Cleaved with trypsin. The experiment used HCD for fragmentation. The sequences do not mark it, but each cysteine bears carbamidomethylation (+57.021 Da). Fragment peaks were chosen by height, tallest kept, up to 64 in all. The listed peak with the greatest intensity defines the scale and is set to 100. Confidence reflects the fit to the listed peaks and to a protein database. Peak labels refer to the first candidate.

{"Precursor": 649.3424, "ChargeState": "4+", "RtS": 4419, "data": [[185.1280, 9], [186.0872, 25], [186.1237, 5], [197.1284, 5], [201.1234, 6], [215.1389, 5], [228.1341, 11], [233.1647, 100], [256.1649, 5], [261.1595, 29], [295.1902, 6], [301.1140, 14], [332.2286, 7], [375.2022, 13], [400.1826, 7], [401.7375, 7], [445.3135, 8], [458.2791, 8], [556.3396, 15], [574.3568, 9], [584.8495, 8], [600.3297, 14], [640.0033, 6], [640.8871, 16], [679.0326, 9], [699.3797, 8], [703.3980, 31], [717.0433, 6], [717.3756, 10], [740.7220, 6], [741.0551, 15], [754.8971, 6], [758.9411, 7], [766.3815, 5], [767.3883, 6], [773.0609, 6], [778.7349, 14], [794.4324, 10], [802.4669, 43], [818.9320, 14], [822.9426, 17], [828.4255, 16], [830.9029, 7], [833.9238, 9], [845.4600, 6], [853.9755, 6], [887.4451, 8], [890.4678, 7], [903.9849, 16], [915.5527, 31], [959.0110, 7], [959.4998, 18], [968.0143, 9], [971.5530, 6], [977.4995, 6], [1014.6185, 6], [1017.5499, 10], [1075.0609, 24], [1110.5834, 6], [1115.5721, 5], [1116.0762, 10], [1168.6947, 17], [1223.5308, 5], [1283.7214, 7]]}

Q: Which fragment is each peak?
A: 332.2286 y3 | 445.3135 y4 | 574.3568 y5 | 703.3980 y6 | 802.4669 y7 | 401.7375 y7^2 | 915.5527 y8 | 458.2791 y8^2 | 1014.6185 y9 | 556.3396 y10^2 | 1168.6947 y11 | 584.8495 y11^2 | 1283.7214 y12 | 818.9320 y15^2 | 903.9849 y17^2 | 968.0143 y18^2 | 1017.5499 y19^2 | 1075.0609 y20^2 | 717.0433 y20^3 | 1110.5834 y21^2 | 740.7220 y21^3 | 778.7349 y22^3 | 261.1595 b2 | 375.2022 b3 | 959.0110 y18-H2O^2 | 959.4998 y18-NH3^2 | 233.1647 a2 | 186.0872 NA internal | 186.1237 GK internal | 197.1284 PV internal | 228.1341 LN internal | 301.1140 NAD internal | 400.1826 NADV internal | 717.3756 y20^3+i | 741.0551 y21^3+i

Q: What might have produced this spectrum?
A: FLNADVQGIHSEN(+0.98)GPVLVEELGKK
Reliability: secure
Competing matches: -